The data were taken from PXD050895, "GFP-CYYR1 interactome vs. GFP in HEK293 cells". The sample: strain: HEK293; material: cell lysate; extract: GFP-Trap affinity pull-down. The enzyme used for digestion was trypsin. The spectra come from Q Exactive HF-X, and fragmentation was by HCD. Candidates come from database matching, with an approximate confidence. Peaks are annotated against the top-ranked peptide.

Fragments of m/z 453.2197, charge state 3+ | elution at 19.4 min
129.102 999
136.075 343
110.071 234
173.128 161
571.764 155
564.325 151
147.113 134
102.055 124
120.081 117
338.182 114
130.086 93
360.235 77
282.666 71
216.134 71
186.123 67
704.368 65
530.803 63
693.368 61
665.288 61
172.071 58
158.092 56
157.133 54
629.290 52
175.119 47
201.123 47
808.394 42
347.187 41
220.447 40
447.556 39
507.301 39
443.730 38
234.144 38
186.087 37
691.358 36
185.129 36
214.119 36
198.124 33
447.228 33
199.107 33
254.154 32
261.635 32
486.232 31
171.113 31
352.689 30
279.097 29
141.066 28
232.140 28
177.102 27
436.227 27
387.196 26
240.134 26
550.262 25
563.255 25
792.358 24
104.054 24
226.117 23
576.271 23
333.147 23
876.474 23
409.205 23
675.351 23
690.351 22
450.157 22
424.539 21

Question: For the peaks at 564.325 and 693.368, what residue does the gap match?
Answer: The difference is 129.043, which corresponds to glutamate (E), residue mass 129.043.

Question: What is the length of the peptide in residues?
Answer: 12 residues in total.

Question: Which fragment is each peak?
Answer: {"y1": 147.113, "y3": 360.235, "y4": 507.301, "y4++": 254.154, "y5": 564.325, "y5++": 282.666, "y6": 693.368, "y6++": 347.187, "y7": 808.394, "y8++": 486.232, "y10++": 571.764, "b2": 216.134, "b4": 387.196, "b5": 550.262, "b6": 665.288, "b6++": 333.147, "y1-H2O": 129.102, "y1-NH3": 130.086, "y6-H2O": 675.351, "y6-H2O++": 338.182, "y10-NH3++": 563.255, "b2-H2O": 198.124, "b2-NH3": 199.107, "E immonium": 102.055, "F immonium": 120.081, "Y immonium": 136.075}

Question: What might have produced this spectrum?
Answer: SKGNYDEGFGRK - secure